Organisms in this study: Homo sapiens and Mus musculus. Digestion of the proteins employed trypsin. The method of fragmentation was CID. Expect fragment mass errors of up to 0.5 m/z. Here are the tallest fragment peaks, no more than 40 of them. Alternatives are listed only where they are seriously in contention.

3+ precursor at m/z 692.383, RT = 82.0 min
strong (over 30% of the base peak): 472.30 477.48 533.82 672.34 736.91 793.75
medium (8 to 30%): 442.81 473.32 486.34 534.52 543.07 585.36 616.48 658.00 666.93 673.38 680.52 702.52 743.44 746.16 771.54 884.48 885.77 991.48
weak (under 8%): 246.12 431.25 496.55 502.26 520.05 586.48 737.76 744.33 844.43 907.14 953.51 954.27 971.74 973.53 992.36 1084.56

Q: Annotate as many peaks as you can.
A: y2 = 246.12, y4 = 472.30, y5 = 585.36, y6 = 672.34, y7 = 743.44, y8 = 844.43, y9 = 991.48, y9^2+ = 496.55, b5 = 771.54, b6 = 884.48, b6^2+ = 442.81, b7^2+ = 486.34, b8 = 1084.56, b8^2+ = 543.07, b9^2+ = 616.48, b10^2+ = 666.93, b11^2+ = 702.52, b12^2+ = 746.16, y9-H2O = 973.53, b7-H2O = 953.51, b8-H2O^2+ = 533.82, b10-H2O^2+ = 658.00, b12-H2O^2+ = 736.91, b13-H2O^2+ = 793.75, a2 = 431.25, y4 iso1 = 473.32, y5 iso1 = 586.48, y6 iso1 = 673.38, y7 iso1 = 744.33, y9 iso1 = 992.36

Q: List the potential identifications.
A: [TMT6plex]-DNIQALSIFTASLPEAR - confident, 99%

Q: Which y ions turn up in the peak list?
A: y2, y4, y5, y6, y7, y8 and y9.

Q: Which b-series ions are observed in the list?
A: b5, b6, b7, b8, b9, b10, b11 and b12.

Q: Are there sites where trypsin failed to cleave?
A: No missed sites.

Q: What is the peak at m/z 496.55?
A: Peak at m/z 496.55, assigned y9^2+: the last 9 residues (FTASLPEAR), charge 2+.